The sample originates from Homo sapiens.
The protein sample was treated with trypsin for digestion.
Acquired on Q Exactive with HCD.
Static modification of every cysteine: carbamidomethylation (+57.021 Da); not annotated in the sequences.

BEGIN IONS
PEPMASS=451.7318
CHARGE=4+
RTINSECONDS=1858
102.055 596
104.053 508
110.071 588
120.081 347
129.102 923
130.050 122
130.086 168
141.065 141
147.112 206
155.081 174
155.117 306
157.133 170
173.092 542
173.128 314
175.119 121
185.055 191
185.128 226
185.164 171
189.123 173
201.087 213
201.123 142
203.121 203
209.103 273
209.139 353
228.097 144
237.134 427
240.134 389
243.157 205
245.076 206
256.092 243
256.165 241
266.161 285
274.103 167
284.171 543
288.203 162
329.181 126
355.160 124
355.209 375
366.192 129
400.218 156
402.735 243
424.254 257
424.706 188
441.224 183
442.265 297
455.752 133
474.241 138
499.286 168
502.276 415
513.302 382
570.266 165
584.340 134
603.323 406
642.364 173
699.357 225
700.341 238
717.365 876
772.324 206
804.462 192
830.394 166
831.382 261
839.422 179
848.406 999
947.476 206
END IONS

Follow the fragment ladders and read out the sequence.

The 4+ precursor ion, m/z 451.7318, has neutral mass 1802.898 Da.

Take water plus a proton (19.018) as the start and read the y series from the C-terminus:
y1 147.112: +128.094 = K
y2 284.171: +137.059 = H
y3 355.209: +71.038 = A
y4 502.276: +147.067 = F
y5 603.323: +101.047 = T
y6 717.365: +114.042 = N
y7 848.406: +131.041 = M
y8 947.476: +99.070 = V
Final y -> MH+: 856.43 = a gap that this step does not resolve

Start at 1.007 (a proton) and follow the b series from the N-terminus:
b2 201.087: +200.080 = maybe A + E; order not shown
b3 329.181: +128.094 = K
b4 442.265: +113.084 = L/I
b5 513.302: +71.037 = A
b6 584.340: +71.038 = A

The complement of y 947.476 lies 273.10 from b 584.340: maybe C(+57.02) + L/I, or S + W; order not shown

Result: (200.080 Da)KLAA(273.10 Da)VMNTFAHK, incomplete where a mass is shown. L = Leu or Ile.

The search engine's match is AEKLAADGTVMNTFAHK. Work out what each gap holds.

AE weighs 200.080, for the gap of 200.080.
DGT weighs 273.096, for the gap of 273.10.
Its calculated mass is 1802.899 Da, and the precursor gives 1802.898.

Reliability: confident
Fragment assignments:
- imm(E), 102.06
- imm(M), 104.05
- imm(H), 110.07
- imm(F), 120.08
- y1-H2O, 129.10
- y1-NH3, 130.09
- y1, 147.11
- int LA-CO, 157.13
- a2, 173.09
- int TV-CO, 173.13
- int LA, 185.13
- b2, 201.09
- int TV, 201.12
- int AH, 209.10
- int DGT-H2O, 256.09
- int LAA, 256.17
- y2-H2O, 266.16
- int DGT, 274.10
- y2, 284.17
- b3, 329.18
- y3, 355.21
- b4-H2O, 424.25
- y7++, 424.71
- b4, 442.27
- y8++, 474.24
- y4, 502.28
- b5, 513.30
- b6, 584.34
- y5, 603.32
- y6-NH3, 700.34
- y6, 717.37
- y7-H2O, 830.39
- y7-NH3, 831.38
- b9-H2O, 839.42
- y7, 848.41
- y8, 947.48